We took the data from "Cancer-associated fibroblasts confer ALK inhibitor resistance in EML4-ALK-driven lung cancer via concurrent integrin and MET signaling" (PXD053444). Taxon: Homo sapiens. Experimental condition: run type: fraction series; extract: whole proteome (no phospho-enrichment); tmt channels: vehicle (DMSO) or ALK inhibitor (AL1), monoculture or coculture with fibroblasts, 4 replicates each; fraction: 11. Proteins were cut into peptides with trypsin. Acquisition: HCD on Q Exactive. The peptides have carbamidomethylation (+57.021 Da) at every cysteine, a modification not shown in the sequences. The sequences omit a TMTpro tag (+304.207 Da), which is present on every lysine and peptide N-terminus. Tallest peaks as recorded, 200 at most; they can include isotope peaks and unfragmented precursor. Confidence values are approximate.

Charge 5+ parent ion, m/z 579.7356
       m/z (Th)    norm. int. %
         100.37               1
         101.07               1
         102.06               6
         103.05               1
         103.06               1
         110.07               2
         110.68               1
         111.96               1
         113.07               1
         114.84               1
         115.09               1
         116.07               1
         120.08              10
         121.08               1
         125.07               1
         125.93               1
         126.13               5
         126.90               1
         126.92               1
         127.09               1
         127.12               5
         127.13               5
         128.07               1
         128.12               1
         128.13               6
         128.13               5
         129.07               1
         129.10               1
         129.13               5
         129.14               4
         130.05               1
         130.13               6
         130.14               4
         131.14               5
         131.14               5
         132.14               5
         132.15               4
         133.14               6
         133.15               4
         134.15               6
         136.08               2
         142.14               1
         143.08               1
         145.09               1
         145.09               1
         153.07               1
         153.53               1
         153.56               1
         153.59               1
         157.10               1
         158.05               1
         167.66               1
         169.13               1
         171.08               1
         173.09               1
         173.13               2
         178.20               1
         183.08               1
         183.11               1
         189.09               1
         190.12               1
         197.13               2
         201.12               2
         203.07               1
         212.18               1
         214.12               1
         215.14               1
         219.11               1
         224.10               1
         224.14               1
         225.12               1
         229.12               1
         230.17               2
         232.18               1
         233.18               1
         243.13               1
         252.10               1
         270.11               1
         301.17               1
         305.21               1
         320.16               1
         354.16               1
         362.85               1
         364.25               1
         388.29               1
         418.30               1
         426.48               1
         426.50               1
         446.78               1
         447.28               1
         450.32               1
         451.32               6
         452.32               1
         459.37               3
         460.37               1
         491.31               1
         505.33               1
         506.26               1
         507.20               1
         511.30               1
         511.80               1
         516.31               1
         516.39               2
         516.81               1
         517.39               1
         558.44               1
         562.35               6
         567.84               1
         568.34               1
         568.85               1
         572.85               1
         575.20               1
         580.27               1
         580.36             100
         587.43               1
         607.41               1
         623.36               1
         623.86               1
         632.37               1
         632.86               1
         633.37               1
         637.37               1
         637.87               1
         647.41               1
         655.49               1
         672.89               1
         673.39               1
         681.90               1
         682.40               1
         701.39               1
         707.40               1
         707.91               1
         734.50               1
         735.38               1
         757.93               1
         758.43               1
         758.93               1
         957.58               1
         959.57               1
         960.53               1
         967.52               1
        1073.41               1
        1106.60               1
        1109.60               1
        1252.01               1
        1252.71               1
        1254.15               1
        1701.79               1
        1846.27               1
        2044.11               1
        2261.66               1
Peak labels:
- 133.14: reporter
- 102.06: immonium E
- 128.13: reporter
- 451.32: y1
- 130.13: reporter
- 134.15: reporter
- 131.14: reporter
- 132.14: reporter
- 127.12: reporter
- 129.13: reporter
- 128.13: reporter
- 127.13: reporter
- 126.13: reporter
- 131.14: reporter
- 130.14: reporter
- 132.15: reporter
- 133.15: reporter
- 129.14: reporter
- 632.37: y8++
- 305.21: whole tag
- 567.84: y7++
- 632.86: y8++ 13C
- 568.34: y7++ 13C
- 452.32: y1 13C
- 101.07: immonium Q
- 637.87: b8++ 13C
- 418.30: b1
- 637.37: b8++
- 572.85: b7++
- 607.41: y3
- 707.40: b10-H2O++
- 446.78: y5++
- 516.81: b6++ 13C
- 623.36: y8-H2O++
- 633.37: y8++ 13C2
- 758.43: b11-H2O++ 13C
- 447.28: y5++ 13C
- 516.31: b6++
- 707.91: b10-H2O++ 13C
- 673.39: b9++ 13C
- 672.89: b9++
- 682.40: y9++ 13C
- 623.86: y8-H2O++ 13C
- 757.93: b11-H2O++
- 511.30: y6++
- 681.90: y9++
- 568.85: y7++ 13C2
- 128.12: reporter
- 103.06: immonium E 13C
- 758.93: b11-H2O++ 13C2
Best candidate: IERTVQIEASTVEIEERGVK, probability 99%
PTMs: only the fixed ones; Elemental formula: C113[13C]14H218N30[15N]4O41; Error: +1.6 ppm; Bond coverage: 12 of 19; Species: Homo sapiens; Residues whose order the peaks leave open: E2-Q6, S10-T11, E16-R17, G18-V19